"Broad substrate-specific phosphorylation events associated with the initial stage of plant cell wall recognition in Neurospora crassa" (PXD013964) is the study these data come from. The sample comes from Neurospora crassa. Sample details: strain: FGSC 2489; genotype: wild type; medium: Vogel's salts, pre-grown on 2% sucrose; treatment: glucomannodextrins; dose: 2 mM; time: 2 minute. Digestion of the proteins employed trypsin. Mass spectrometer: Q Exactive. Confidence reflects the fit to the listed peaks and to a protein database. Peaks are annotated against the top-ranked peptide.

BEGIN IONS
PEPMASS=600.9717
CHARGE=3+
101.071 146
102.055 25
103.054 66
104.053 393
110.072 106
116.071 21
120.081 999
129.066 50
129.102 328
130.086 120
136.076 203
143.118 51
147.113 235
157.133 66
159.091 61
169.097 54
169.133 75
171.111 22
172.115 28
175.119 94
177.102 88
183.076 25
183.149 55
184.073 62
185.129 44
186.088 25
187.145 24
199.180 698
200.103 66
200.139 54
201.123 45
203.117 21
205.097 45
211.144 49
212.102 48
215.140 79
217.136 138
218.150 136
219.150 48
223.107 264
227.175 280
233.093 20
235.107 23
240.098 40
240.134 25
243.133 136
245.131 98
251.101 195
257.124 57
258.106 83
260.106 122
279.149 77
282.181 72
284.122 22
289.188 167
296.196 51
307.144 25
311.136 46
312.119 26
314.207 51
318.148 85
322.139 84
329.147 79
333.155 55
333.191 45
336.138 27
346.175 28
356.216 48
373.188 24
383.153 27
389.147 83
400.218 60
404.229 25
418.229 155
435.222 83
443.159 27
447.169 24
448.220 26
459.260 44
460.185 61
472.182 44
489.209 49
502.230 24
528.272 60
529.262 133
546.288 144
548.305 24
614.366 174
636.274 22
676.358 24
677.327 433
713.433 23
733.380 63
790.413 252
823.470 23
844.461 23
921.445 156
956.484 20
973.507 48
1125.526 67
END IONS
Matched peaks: 147.113: y1 +K, 218.150: y2 +A, 289.188: y3 +A, 418.229: y4 +E, 546.288: y5 +Q, 677.327: y6 +M, 790.413: y7 +L, 921.445: y8 +M, 1125.526: y10 +GF, 227.175: b2 +II, 314.207: b3 +S, 548.305: b5 +YA, 676.358: b6 +Q, 733.380: b7 +G, 129.102: y1-H2O, 130.086: y1-NH3, 200.139: y2-H2O, 201.123: y2-NH3, 400.218: y4-H2O, 528.272: y5-H2O, 529.262: y5-NH3, 296.196: b3-H2O, 459.260: b4-H2O, 199.180: a2, 177.102: GF-CO internal, 186.088: QG internal, 200.103: AQ internal, 205.097: GF internal, 217.136: ML-CO internal, 223.107: SY-CO internal, 233.093: SY-H2O internal, 235.107: YA internal, 240.098: QE-H2O internal, 245.131: ML internal, 251.101: SY internal, 257.124: AQG internal, 258.106: QE internal, 260.106: MQ internal, 311.136: QEA-H2O internal, 322.139: SYA internal, 329.147: QEA internal, 333.155: QGF internal, 336.138: GFM internal, 373.188: LMQ internal, 389.147: MQE internal, 435.222: ISYA internal, 460.185: MQEA internal, 502.230: LMQE internal, 101.071: immonium Q, 102.055: immonium E, 104.053: immonium M, 120.081: immonium F, 136.076: immonium Y
Best hit: IISYAQGFMLMQEAAK 99%
Monoisotopic mass: 1799.8950 Da; Matched intensity: 76%; Bond coverage: 13 of 15; Organism: Neurospora crassa; Measured neutral mass: 1799.893 Da; Order taken from the database: Y4-A5